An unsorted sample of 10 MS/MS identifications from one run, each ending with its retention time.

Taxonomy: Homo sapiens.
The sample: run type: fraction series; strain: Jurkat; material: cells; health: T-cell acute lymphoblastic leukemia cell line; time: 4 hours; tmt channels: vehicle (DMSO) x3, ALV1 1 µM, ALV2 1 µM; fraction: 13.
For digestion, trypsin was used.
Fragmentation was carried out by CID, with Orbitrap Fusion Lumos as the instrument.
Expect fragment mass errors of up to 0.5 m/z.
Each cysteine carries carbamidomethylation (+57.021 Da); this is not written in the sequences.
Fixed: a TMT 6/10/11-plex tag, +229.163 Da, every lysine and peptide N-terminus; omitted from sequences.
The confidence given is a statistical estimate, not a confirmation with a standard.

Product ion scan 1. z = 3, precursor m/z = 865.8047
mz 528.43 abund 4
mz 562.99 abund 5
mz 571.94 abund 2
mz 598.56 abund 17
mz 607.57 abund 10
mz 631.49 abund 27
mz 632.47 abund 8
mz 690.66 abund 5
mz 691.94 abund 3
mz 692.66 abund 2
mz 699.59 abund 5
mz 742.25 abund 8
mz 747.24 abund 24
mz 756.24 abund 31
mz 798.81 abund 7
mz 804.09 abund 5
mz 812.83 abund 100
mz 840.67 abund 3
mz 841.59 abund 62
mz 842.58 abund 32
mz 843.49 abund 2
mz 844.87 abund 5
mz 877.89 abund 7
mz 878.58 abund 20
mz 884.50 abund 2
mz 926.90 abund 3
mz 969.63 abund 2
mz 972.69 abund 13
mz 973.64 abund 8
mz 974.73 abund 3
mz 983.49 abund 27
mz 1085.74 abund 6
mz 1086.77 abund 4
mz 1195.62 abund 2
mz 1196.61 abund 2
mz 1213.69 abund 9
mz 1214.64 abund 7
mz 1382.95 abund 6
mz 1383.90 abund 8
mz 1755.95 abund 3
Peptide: TSNSQHGNSAPSLLMPLPGTK (very strong, 99%)
Ion assignments:
mz,ion
631.49,y4
841.59,y6
972.69,y7
1085.74,y8
1382.95,y11
691.94,y11 2+
884.50,b6
528.43,b8 2+
571.94,b9 2+
1213.69,b10
607.57,b10 2+
699.59,b12 2+
756.24,b13 2+
812.83,b14 2+
877.89,b15 2+
983.49,b17 2+
1195.62,b10-H2O
598.56,b10-H2O 2+
747.24,b13-H2O 2+
632.47,y4 isotope
842.58,y6 isotope
973.64,y7 isotope
1086.77,y8 isotope
1214.64,b10 isotope
RT: 132.0 min

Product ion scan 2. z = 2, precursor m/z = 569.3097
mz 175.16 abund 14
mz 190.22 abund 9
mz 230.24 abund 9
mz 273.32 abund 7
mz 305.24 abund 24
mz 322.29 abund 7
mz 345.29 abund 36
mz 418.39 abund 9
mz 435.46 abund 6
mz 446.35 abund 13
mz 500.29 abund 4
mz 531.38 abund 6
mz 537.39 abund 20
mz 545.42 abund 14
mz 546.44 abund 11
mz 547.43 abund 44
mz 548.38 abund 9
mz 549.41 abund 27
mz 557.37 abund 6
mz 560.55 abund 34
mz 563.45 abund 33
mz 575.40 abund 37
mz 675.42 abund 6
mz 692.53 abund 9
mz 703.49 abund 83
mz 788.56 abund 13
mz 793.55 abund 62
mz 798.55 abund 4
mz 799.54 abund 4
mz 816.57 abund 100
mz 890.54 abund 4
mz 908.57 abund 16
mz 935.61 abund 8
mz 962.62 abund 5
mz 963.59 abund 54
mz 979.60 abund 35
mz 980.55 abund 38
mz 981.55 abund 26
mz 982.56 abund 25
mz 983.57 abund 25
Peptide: DTEQIFR (very strong, 99%)
Ion assignments:
mz,ion
175.16,y1
322.29,y2
435.46,y3
563.45,y4
692.53,y5
793.55,y6
345.29,b1
446.35,b2
575.40,b3
703.49,b4
816.57,b5
963.59,b6
305.24,y2-NH3
545.42,y4-H2O
557.37,b3-H2O
798.55,b5-H2O
799.54,b5-NH3
547.43,a3
788.56,a5
935.61,a6
418.39,a2 or y3-NH3
560.55,prec-H2O 2+
RT: 48.4 min

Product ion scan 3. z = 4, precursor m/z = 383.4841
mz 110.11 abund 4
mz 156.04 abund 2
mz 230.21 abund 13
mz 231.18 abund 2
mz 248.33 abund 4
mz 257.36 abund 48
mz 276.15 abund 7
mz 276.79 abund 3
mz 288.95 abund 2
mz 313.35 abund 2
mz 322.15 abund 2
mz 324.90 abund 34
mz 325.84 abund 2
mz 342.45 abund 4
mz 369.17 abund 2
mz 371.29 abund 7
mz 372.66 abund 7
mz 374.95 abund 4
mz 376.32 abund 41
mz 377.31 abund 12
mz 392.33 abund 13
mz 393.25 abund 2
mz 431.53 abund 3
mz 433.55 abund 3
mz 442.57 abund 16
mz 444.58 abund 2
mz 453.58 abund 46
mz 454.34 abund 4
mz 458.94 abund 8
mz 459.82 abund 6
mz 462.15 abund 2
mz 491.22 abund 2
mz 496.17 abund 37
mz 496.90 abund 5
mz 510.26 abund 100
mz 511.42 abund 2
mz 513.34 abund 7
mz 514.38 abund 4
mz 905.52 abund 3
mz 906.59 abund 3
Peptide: RFDVTGIHK (very strong, 99%)
Ion assignments:
mz,ion
376.32,y1
513.34,y2
257.36,y2 2+
342.45,y4 2+
392.33,y5 2+
442.57,y6 2+
324.90,b3 2+
905.52,b6
453.58,b6 2+
510.26,b7 2+
110.11,imm. H
377.31,y1 isotope
RT: 55.6 min

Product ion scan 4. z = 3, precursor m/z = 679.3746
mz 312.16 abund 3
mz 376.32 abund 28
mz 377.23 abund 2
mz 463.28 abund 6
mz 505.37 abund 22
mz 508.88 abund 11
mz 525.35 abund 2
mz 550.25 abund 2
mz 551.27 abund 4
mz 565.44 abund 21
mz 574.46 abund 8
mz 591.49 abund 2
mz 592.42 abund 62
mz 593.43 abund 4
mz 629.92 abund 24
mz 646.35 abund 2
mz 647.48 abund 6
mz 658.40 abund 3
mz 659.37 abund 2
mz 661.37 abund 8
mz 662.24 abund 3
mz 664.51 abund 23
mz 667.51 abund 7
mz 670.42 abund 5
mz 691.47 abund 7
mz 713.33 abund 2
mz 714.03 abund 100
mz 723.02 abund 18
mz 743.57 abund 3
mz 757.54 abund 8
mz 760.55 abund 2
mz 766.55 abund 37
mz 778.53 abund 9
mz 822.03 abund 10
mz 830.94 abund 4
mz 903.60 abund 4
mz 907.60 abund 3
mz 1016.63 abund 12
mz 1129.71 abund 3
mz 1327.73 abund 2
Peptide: LSQNACILESVSEK (very strong, 99%)
Ion assignments:
mz,ion
376.32,y1
505.37,y2
592.42,y3
691.47,y4
778.53,y5
907.60,y6
647.48,y9 2+
743.57,b5
903.60,b6
1016.63,b7
508.88,b7 2+
1129.71,b8
565.44,b8 2+
629.92,b9 2+
723.02,b11 2+
766.55,b12 2+
830.94,b13 2+
574.46,y3-H2O
760.55,y5-H2O
1327.73,b10-H2O
664.51,b10-H2O 2+
714.03,b11-H2O 2+
757.54,b12-H2O 2+
822.03,b13-H2O 2+
377.23,y1 isotope
593.43,y3 isotope
RT: 139.8 min

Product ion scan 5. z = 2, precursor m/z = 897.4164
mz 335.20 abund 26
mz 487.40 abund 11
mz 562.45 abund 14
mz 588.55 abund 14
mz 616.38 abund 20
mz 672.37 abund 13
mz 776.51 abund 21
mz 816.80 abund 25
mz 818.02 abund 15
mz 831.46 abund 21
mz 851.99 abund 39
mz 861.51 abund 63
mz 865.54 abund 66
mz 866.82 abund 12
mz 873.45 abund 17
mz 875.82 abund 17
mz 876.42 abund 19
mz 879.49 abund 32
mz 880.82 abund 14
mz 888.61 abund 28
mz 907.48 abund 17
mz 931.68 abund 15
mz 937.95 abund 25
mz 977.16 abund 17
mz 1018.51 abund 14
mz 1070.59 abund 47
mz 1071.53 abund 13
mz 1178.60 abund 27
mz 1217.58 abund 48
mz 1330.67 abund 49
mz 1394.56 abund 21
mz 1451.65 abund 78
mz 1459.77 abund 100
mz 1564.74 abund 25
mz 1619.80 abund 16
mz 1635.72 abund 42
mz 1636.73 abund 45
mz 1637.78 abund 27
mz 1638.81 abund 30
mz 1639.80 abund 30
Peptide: LGSECMYFLECR (very strong, 99%)
Ion assignments:
mz,ion
335.20,y2
1018.51,y7
1178.60,y8
1394.56,y10
1451.65,y11
487.40,b3
616.38,b4
776.51,b5
907.48,b6
1070.59,b7
1217.58,b8
1330.67,b9
1459.77,b10
1619.80,b11
588.55,a4
879.49,a6
888.61,prec-H2O 2+
1071.53,b7 isotope
RT: 152.7 min

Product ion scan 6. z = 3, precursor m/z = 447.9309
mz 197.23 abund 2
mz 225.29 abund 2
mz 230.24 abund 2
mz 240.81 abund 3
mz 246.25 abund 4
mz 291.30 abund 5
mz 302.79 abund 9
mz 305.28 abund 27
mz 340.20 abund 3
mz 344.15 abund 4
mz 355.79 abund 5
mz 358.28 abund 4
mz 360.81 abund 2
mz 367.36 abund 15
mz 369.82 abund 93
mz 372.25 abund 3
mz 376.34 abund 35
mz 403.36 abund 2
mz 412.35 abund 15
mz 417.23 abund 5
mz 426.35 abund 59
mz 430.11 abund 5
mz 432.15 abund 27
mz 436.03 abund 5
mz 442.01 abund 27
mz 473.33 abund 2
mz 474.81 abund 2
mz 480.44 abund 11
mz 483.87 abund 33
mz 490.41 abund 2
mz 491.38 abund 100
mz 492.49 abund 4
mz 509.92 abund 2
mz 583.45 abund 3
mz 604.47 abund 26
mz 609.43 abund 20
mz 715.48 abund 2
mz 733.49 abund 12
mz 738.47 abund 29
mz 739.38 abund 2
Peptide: HLEELDK (very strong, 99%)
Ion assignments:
mz,ion
376.34,y1
491.38,y2
246.25,y2 2+
604.47,y3
302.79,y3 2+
733.49,y4
432.15,y5 2+
480.44,b2
240.81,b2 2+
609.43,b3
305.28,b3 2+
738.47,b4
369.82,b4 2+
426.35,b5 2+
483.87,b6 2+
360.81,b4-H2O 2+
474.81,b6-H2O 2+
367.36,b1 or y4 2+
442.01,prec-H2O 3+
492.49,y2 isotope
739.38,b4 isotope
RT: 43.5 min

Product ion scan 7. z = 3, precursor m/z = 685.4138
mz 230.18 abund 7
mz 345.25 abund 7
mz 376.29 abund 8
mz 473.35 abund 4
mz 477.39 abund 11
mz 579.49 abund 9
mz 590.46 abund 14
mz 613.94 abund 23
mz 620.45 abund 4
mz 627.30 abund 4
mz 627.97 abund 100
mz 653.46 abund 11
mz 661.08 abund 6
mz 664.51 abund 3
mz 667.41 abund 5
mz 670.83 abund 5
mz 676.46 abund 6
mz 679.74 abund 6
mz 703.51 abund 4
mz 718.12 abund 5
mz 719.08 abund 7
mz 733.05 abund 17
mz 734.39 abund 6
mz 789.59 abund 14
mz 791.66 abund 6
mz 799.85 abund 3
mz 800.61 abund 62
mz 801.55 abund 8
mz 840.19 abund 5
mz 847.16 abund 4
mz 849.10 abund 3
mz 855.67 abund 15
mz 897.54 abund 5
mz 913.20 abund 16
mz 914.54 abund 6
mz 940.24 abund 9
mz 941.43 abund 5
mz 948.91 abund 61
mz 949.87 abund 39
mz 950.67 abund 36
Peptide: DQFNYKPILTK (very strong, 99%)
Ion assignments:
mz,ion
376.29,y1
477.39,y2
590.46,y3
703.51,y4
800.61,y5
579.49,y6 2+
661.08,y7 2+
718.12,y8 2+
791.66,y9 2+
855.67,y10 2+
345.25,b1
473.35,b2
620.45,b3
734.39,b4
897.54,b5
627.97,b6 2+
676.46,b7 2+
733.05,b8 2+
789.59,b9 2+
840.19,b10 2+
667.41,b7-H2O 2+
801.55,y5 isotope
RT: 128.8 min

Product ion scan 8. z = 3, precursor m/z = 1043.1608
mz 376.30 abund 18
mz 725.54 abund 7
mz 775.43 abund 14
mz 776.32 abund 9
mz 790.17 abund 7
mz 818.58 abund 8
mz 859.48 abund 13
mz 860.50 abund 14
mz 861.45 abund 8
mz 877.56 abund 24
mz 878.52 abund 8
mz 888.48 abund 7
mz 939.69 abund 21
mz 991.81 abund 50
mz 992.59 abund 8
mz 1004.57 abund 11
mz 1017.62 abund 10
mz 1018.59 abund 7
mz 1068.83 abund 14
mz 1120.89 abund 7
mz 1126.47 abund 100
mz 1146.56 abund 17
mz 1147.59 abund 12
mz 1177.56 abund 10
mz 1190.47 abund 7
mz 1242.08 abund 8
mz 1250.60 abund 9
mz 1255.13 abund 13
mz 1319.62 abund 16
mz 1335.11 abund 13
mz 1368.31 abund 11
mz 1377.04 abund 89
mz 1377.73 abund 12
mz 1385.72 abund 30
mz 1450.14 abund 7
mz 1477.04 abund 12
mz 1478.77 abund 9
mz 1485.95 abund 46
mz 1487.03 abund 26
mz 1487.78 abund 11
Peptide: ETWELEEFREGIEEEDQEEDK (very strong, 99%)
Ion assignments:
mz,ion
376.30,y1
877.56,y5
1250.60,y8
991.81,y14 2+
1120.89,y16 2+
1335.11,y19 2+
888.48,b5
1017.62,b6
1146.56,b7
725.54,b9 2+
790.17,b10 2+
818.58,b11 2+
939.69,b13 2+
1068.83,b15 2+
1126.47,b16 2+
1190.47,b17 2+
1377.04,b20 2+
859.48,y5-H2O
775.43,b4 or y11 2+
860.50,y5-NH3 or a5
878.52,y5 isotope
1018.59,b6 isotope
1147.59,b7 isotope
RT: 153.2 min

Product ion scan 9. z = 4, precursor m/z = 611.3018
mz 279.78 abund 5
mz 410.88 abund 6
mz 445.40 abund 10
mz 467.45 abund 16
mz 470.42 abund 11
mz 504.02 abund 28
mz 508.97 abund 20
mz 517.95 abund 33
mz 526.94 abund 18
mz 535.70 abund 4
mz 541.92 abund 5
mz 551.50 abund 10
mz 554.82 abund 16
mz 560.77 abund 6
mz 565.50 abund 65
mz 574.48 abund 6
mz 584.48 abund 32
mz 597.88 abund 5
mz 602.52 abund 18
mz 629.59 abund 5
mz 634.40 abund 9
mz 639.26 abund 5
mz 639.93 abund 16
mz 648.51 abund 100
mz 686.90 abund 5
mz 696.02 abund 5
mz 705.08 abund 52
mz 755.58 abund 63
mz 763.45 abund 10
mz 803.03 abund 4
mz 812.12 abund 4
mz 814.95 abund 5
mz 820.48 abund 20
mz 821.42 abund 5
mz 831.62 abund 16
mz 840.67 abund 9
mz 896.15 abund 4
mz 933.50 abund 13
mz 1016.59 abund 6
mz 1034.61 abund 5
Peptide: SWMEGLTLQDYSEHCK (very strong, 99%)
Ion assignments:
mz,ion
445.40,y5 2+
526.94,y6 2+
584.48,y7 2+
648.51,y8 2+
705.08,y9 2+
470.42,y9 3+
755.58,y10 2+
504.02,y10 3+
541.92,y11 3+
840.67,y12 2+
560.77,y12 3+
634.40,b3
763.45,b4
820.48,b5
933.50,b6
467.45,b6 2+
517.95,b7 2+
574.48,b8 2+
803.03,y11-H2O 2+
831.62,y12-H2O 2+
896.15,y13-H2O 2+
1016.59,b7-H2O
565.50,b8-H2O 2+
629.59,b9-H2O 2+
686.90,b10-H2O 2+
821.42,b5 isotope
RT: 150.9 min

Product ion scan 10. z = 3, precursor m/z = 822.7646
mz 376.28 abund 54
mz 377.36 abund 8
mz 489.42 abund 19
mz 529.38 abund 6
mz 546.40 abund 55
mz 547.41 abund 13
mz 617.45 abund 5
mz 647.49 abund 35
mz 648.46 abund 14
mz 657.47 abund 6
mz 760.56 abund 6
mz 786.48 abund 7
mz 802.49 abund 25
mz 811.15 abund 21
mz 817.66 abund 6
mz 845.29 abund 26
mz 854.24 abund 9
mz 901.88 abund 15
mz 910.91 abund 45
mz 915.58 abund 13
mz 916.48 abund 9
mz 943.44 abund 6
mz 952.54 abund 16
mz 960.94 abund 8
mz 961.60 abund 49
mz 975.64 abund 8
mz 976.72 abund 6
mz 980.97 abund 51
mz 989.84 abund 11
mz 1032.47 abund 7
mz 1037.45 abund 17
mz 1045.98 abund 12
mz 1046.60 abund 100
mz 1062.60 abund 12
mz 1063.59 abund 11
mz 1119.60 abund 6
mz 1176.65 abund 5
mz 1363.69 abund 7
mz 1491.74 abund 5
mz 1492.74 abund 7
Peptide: DLAGAEEFGGGEEGTGLTGIK (very strong, 99%)
Ion assignments:
mz,ion
376.28,y1
489.42,y2
546.40,y3
647.49,y4
760.56,y5
817.66,y6
975.64,y8
529.38,b3
657.47,b5
786.48,b6
915.58,b7
1062.60,b8
1119.60,b9
1176.65,b10
1491.74,b13
854.24,b16 2+
910.91,b17 2+
989.84,b19 2+
1045.98,b20 2+
377.36,y1 isotope
547.41,y3 isotope
648.46,y4 isotope
916.48,b7 isotope
976.72,y8 isotope
RT: 148.8 min